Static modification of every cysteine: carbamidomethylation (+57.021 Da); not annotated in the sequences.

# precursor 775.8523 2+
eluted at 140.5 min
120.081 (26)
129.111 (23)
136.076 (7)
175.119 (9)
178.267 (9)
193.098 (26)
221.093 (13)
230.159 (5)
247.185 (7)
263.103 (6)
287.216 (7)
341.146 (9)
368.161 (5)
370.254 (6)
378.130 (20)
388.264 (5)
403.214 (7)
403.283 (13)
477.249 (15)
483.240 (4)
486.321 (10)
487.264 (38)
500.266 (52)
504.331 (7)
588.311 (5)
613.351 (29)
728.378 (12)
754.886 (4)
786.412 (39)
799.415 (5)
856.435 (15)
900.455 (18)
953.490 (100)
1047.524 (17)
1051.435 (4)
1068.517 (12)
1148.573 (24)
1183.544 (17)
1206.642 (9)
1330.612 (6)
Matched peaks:
953.490  y9+
500.266  y4+
613.351  y5+
120.081  immonium F
193.098  a2+
378.130  int. FDD
1183.544  y11+
477.249  y9++
856.435  y8+
221.093  b2+
728.378  y6+
1068.517  y10+
341.146  int. DPGA
175.119  y1+
136.076  immonium Y
403.214  y3+
263.103  int. FD
1330.612  y12+
368.161  b3+
799.415  y7+
1051.435  b10+
483.240  y4-NH3+
Proposed peptide: GYFDDPGADLPPMR (almost certain, 99%)
Theoretical neutral mass: 1549.6871 Da
Error: +1.9 ppm
Bonds covered: 11 of 13
Measured neutral mass: 1549.690 Da
Residues the ladder does not order: G1-Y2, P12-M13

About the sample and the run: Taxonomy: Rhizobium etli CFN 42. Conditions of this sample: strain: CFN42; material: free-living cells; setting: free-living culture; time: 6 h growth; medium: minimal medium with ammonium chloride and succinate. The enzyme used for digestion was trypsin. Setup: LTQ, HCD.